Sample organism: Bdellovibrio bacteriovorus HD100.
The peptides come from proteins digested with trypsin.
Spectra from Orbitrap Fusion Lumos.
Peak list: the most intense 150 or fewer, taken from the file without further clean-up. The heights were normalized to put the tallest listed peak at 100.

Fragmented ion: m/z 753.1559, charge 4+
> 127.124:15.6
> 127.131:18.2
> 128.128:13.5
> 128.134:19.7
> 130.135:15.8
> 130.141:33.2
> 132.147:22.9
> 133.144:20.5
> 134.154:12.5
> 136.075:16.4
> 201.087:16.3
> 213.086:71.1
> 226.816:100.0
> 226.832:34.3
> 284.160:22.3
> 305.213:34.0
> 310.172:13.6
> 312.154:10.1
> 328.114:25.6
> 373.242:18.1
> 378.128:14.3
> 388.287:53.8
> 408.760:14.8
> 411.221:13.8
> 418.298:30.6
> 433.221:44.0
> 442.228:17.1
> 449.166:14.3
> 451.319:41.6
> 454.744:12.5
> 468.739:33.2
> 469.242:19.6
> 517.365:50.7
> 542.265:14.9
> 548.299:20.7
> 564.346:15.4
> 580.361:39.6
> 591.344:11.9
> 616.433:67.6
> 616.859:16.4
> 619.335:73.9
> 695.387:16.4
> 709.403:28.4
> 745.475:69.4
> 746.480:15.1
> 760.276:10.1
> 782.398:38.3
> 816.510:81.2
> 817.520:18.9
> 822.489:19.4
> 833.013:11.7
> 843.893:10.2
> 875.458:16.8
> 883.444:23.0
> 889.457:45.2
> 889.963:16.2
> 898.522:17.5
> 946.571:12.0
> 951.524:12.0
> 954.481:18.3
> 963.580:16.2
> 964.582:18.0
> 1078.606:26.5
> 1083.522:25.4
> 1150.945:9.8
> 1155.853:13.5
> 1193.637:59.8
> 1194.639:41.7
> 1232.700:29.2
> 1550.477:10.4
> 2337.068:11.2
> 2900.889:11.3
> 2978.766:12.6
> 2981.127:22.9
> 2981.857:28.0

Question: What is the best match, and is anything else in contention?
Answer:
#1 [TMTpro]-ENAYTAEMMK[TMTpro]PALELEEK[TMTpro] (prob. 99%)

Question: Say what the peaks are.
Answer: 127.12 tag reporter, 127.13 tag reporter, 128.13 tag reporter, 128.13 tag reporter, 130.14 tag reporter, 130.14 tag reporter, 132.15 tag reporter, 133.14 tag reporter, 134.15 tag reporter, 136.08 Y immonium, 305.21 tag ion, 411.22 int(PALE), 451.32 y1, 548.30 b2, 580.36 y2, 591.34 a3, 616.86 y8^2+, 619.34 b3, 695.39 int(MMK[TMTpro]), 709.40 y3, 782.40 b4, 822.49 y4, 833.01 y9^2+, 883.44 b5, 889.46 b10^2+, 889.96 b10^2+ isotope, 898.52 y10^2+, 951.52 y5, 954.48 b6, 1083.52 b7, 1232.70 y8